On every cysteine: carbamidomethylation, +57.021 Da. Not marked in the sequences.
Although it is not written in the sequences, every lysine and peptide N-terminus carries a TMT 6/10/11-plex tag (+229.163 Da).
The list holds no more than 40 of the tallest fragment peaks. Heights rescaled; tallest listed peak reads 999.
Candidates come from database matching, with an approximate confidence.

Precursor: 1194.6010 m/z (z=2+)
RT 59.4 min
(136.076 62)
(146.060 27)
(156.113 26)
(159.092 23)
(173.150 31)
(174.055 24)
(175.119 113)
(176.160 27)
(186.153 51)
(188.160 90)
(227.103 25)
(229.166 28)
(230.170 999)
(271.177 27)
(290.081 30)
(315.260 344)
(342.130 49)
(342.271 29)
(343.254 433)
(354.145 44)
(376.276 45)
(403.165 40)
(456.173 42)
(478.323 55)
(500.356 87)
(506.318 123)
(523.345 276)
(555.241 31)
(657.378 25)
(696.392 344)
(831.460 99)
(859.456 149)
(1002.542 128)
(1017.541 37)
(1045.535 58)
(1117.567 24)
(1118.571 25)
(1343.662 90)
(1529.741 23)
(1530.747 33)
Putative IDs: {"IYW[+3.9949]YWPEDNVCELVIR": "90%"}
PTMs: oxidation to kynurenine on W3
Mass error: +2.2 ppm
Explained intensity: 84%
Cleavages seen: 9 of 15
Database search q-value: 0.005
Taxon: Mus musculus
Order not shown by the fragments: P6-E7, N9-E12, L13-I15
Assigned peaks: y1 = 175.119, y4 = 500.356, y8 = 1002.542, y9 = 1117.567, y11 = 1343.662, y12 = 1529.741, b1 = 343.254, b2 = 506.318, b3 = 696.392, b4 = 859.456, b5 = 1045.535, y2-NH3 = 271.177, a1 = 315.260, a2 = 478.323, a4 = 831.460, a5 = 1017.541, internal PE = 227.103, internal CE = 290.081, internal PED = 342.130, internal YW[+3.9949] = 354.145, internal CEL = 403.165, internal PEDN = 456.173, internal PEDNV = 555.241, imm. Y = 136.076, imm. W = 159.092, intact tag = 230.170, y9 isotope = 1118.571, y12 isotope = 1530.747

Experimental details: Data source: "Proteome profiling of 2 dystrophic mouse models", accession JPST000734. The specimen is from Mus musculus. The sample: strain: C57BL/6 background; material: tibialis anterior muscle; health: mixed: healthy and Duchenne muscular dystrophy models; multiplexed genotypes: wild type, mdx, mdx52 (3 mice each); fraction: IEF fraction 27. Peptides were generated by digestion with trypsin. Spectra were recorded on Q Exactive using HCD fragmentation.